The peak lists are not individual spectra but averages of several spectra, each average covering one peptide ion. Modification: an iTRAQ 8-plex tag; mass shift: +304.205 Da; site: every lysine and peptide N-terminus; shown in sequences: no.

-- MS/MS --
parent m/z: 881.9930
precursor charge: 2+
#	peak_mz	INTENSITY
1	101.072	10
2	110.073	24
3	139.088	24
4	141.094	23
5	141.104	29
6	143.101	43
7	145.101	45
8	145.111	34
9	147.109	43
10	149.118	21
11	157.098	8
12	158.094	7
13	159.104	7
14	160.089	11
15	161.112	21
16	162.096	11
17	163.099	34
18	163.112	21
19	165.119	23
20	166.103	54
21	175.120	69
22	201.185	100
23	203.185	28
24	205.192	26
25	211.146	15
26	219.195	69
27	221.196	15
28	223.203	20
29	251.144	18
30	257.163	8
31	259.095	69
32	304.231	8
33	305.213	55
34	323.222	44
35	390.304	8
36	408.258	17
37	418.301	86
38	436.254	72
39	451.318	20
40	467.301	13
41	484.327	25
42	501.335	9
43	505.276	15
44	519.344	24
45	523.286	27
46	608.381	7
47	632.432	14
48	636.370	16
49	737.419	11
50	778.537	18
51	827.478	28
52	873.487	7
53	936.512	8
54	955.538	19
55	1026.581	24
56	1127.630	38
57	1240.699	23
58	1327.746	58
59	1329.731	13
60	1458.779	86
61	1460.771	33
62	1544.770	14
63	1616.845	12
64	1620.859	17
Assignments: 101.072 imm(Q), 158.094 y1-NH3, 175.120 y1, 257.163 y2-NH3, 305.213 intact tag, 408.258 a1, 436.254 b1, 467.301 y4-NH3, 484.327 y4, 505.276 b2-H2O, 523.286 b2, 608.381 a3, 636.370 b3, 737.419 b4, 827.478 y8, 873.487 precursor-NH3²⁺, 936.512 b6, 955.538 y9, 1026.581 y10, 1127.630 y11, 1240.699 y12, 1327.746 y13
Possible sequences:
#1 MSLTAQGASQPLVR (almost certain, 99%)
Mods: only the fixed ones
Elemental formula: C68[13C]7H131N22[15N]O23S
Calculated mass: 1761.9714 Da
Matched intensity: 31%
Protein match: Protein AsmA (asmA, P28249)
Protein positions: 68-81
Organism: Escherichia coli
Order not shown by the fragments: G7-Q10, P11-V13

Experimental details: Sample source (organism): Escherichia coli. Fragment ions were generated by HCD.